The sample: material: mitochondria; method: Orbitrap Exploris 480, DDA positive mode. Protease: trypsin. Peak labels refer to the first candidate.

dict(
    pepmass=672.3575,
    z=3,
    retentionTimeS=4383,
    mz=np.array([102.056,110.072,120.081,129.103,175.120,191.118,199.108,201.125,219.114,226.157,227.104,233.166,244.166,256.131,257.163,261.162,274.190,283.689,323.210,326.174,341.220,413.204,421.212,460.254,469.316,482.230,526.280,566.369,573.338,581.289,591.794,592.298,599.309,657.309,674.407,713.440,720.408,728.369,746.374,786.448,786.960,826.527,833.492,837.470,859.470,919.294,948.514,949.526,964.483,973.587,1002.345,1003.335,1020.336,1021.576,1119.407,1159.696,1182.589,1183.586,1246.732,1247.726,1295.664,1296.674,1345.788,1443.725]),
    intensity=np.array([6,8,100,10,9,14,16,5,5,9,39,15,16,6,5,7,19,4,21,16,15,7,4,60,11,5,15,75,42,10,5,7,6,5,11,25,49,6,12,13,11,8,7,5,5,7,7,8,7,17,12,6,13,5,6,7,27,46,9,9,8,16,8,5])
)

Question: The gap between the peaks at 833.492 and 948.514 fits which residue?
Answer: Between the peaks lies a gap of 115.022, matching aspartate (D), for which the residue mass is 115.027.

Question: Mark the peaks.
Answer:
175.120	y(1)
274.190	y(2)
460.254	y(4)
573.338	y(5)
720.408	y(6)
833.492	y(7)
948.514	y(8)
219.114	b(2)
526.280	b(5)
837.470	b(8)
1182.589	b(11)
591.794	b(11)(2+)
1295.664	b(12)
257.163	y(2)-NH3
191.118	a(2)
233.166	IF-CO internal
261.162	IF internal
657.309	PLTTED internal
102.056	immonium E
110.072	immonium H
120.081	immonium F
592.298	b(11)(2+) M+1
949.526	y(8) M+1

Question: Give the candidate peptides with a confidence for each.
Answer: {"AFGIHPLTTEDIFLGEVR": "99%"}